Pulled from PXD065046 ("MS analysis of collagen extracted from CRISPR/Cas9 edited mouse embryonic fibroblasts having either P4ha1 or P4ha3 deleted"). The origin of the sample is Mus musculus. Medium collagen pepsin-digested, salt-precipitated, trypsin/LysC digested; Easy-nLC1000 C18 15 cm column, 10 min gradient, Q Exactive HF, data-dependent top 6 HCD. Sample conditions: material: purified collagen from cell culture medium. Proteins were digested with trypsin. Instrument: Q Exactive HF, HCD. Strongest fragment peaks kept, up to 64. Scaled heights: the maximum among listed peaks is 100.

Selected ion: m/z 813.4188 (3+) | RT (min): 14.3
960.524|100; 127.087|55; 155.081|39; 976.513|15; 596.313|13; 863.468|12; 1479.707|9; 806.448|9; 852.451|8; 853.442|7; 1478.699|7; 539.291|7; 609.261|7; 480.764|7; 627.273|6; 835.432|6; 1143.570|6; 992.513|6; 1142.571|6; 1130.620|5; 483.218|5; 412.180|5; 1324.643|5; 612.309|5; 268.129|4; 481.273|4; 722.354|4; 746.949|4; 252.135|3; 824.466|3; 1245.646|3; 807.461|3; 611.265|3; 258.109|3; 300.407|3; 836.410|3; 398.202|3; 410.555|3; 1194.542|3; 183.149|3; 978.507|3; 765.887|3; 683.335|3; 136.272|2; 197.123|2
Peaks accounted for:
960.524	y10
127.087	a2
155.081	b2
596.313	y6
863.468	y9
1479.707	b17 isotope
806.448	y8
1478.699	b17
539.291	y5
609.261	b8-H2O
480.764	y10++
627.273	b8
1142.571	y25++
1130.620	y12
483.218	b6
412.180	b5
268.129	b3
481.273	y10++ isotope
252.135	int. PGP
807.461	y8 isotope
258.109	int. P(ox)GS
398.202	int. PGKD
1194.542	b14
978.507	y21++
683.335	b16++
First choice: GPP(ox)GSAGSPGKDGLNGLPGPIGPP(ox)GPR
ID confidence: 65%